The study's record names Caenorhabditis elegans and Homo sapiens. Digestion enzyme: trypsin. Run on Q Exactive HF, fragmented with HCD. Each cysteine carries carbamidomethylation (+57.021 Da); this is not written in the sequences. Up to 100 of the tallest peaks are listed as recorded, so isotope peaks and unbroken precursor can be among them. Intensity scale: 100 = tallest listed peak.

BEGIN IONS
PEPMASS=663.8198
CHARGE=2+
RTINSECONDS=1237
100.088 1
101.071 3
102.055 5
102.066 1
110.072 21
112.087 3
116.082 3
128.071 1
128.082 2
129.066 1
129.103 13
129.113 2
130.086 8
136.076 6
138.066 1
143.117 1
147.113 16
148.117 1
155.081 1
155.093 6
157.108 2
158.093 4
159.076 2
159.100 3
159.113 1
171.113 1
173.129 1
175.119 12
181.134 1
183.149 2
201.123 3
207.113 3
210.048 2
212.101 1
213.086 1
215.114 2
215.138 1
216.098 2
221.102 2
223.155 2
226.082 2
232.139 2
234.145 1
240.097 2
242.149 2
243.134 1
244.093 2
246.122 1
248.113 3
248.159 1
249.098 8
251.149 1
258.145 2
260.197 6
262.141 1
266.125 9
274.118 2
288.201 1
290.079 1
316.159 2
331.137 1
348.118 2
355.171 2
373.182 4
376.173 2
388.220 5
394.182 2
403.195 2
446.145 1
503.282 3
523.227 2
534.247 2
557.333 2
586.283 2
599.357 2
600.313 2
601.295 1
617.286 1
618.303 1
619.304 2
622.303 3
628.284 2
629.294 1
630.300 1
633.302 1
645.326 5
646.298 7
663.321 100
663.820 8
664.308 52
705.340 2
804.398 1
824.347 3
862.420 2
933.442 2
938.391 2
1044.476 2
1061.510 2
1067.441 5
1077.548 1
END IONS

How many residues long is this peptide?
Residues: 11.

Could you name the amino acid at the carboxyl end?
Lysine [K].

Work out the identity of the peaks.
147.113 y1 +K; 260.197 y2 +I; 503.282 y4 +NE; 618.303 y5 +D; 705.340 y6 +S; 804.398 y7 +V; 933.442 y8 +E; 1061.510 y9 +Q; 266.125 b2 +HQ; 394.182 b3 +Q; 523.227 b4 +E; 622.303 b5 +V; 355.171 b6^2 +S; 824.347 b7 +D; 938.391 b8 +N; 1067.441 b9 +E; 129.103 y1-18; 130.086 y1-17; 1044.476 y9-17; 586.283 y10-18^2; 248.113 b2-18; 249.098 b2-17; 376.173 b3-18; 663.820 prec^2; 101.071 immonium Q; 102.055 immonium E; 110.072 immonium H; 148.117 y1 M+1

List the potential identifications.
HQQEVSDNEIK - 0.99

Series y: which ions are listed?
y1, y2, y4, y5, y6, y7, y8 and y9.